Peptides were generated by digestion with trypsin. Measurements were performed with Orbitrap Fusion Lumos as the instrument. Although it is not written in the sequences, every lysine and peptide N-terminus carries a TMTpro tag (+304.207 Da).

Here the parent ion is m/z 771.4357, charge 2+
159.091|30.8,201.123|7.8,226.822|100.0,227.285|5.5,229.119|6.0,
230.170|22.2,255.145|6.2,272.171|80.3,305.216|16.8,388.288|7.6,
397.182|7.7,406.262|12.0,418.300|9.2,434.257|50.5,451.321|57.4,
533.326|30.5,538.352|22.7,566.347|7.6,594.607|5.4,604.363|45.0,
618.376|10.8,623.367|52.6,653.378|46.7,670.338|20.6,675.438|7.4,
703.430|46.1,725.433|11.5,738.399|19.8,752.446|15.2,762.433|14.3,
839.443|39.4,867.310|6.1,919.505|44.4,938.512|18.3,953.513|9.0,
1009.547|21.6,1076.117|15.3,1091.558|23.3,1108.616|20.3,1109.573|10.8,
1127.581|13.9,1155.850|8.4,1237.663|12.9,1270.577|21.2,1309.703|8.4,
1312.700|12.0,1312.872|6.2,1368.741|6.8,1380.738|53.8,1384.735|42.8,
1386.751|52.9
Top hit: EVAVTDGDK
Confidence: confident
PTMs: only the fixed ones; Formula: C54[13C]14H114N12[15N]4O23; Share of listed intensity explained: 44%; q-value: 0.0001; Order not shown by the fragments: none
Fragment annotation:
mz,ion
201.123,internal VT
305.216,whole tag
406.262,a1
434.257,b1
451.321,y1
533.326,b2
566.347,y2
604.363,b3
623.367,y3
675.438,a4
703.430,b4
738.399,y4
762.433,p-H2O^2
839.443,y5
919.505,b6
938.512,y6
1009.547,y7
1091.558,b8
1108.616,y8